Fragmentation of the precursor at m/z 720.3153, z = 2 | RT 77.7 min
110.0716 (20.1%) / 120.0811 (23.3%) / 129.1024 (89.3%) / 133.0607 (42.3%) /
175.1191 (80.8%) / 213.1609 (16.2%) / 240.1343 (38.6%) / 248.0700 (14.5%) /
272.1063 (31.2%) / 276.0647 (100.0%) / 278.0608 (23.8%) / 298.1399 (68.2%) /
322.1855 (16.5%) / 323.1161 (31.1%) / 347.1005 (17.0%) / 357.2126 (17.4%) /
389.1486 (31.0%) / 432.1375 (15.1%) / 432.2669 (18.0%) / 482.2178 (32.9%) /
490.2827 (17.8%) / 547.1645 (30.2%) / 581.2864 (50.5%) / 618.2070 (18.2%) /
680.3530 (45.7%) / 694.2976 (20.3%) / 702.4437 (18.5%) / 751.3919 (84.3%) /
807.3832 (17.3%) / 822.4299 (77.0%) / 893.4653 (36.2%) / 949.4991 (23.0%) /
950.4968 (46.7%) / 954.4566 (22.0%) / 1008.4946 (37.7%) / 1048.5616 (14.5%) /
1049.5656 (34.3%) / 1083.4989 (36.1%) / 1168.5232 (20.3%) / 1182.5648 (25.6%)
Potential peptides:
1. C[+39.9949]KC[+57.0215]DAAAVVC[+57.0215]FR	likely, 75%
Measured neutral mass: 1438.616 Da
Annotation: 120.0811 = imm F; 175.1191 = y1; 248.0700 = internal C[+57.0215]D-CO; 272.1063 = b2; 276.0647 = internal C[+57.0215]D; 322.1855 = y2; 347.1005 = internal C[+57.0215]DA; 432.1375 = b3; 482.2178 = y3; 547.1645 = b4; 581.2864 = y4; 618.2070 = b5; 680.3530 = y5; 751.3919 = y6; 822.4299 = y7; 893.4653 = y8; 1008.4946 = y9; 1168.5232 = y10

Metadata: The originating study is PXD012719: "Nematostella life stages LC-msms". Sample origin: Nematostella vectensis. The digestion used trypsin. For these measurements the instrument was Q Exactive and fragmentation was done by HCD.